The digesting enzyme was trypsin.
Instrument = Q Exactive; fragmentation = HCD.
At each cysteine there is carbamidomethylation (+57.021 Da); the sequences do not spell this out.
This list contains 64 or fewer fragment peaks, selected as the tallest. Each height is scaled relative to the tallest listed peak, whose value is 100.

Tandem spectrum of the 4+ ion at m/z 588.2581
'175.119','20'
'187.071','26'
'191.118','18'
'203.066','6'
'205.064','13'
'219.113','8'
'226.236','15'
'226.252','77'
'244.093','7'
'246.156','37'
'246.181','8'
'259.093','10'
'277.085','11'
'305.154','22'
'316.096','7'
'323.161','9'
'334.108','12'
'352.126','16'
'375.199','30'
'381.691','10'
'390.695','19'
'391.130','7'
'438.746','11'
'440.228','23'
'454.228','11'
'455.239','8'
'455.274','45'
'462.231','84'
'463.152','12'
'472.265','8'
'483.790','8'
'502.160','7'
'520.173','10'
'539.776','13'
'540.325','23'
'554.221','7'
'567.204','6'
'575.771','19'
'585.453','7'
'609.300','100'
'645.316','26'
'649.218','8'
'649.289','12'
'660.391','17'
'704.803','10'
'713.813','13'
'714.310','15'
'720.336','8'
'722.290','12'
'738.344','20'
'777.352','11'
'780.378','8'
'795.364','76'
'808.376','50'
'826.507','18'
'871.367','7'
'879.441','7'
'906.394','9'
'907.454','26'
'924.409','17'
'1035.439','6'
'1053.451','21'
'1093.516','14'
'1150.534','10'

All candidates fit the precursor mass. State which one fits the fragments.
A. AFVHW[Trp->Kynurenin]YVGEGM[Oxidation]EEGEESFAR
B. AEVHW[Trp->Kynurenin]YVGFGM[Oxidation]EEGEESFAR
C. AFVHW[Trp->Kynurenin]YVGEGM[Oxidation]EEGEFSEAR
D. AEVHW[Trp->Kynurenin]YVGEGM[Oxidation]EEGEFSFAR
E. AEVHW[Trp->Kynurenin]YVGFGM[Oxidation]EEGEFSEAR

The answer is AFVHW[Trp->Kynurenin]YVGEGM[Oxidation]EEGEFSEAR, option C. The matched b and y ions number 22 for A, 15 for B, 24 for C, 4 for D and 17 for E.

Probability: 90%
Annotation:
ion	m/z
y1	175.119
int(GE)	187.071
a2	191.118
int(GM[Oxidation])	205.064
b2	219.113
int(GEG)	244.093
y2	246.156
int(EE)	259.093
int(M[Oxidation]E)	277.085
y5++	305.154
int(EGM[Oxidation]-H2O)	316.096
b5++	323.161
int(EGM[Oxidation])	334.108
y3	375.199
int(GEGM[Oxidation])	391.130
b7++	454.228
b4	455.239
y4	462.231
int(EGM[Oxidation]E)	463.152
b10++	575.771
y5	609.300
b5	645.316
b11++	649.289
b12-H2O++	704.803
b12++	713.813
b12++ 13C	714.310
y6-H2O	720.336
y13++	722.290
y6	738.344
y7-H2O	777.352
y7	795.364
b6	808.376
b15++	871.367
y8-H2O	906.394
b7	907.454
y8	924.409
y9-H2O	1035.439
y9	1053.451
b9	1093.516
b10	1150.534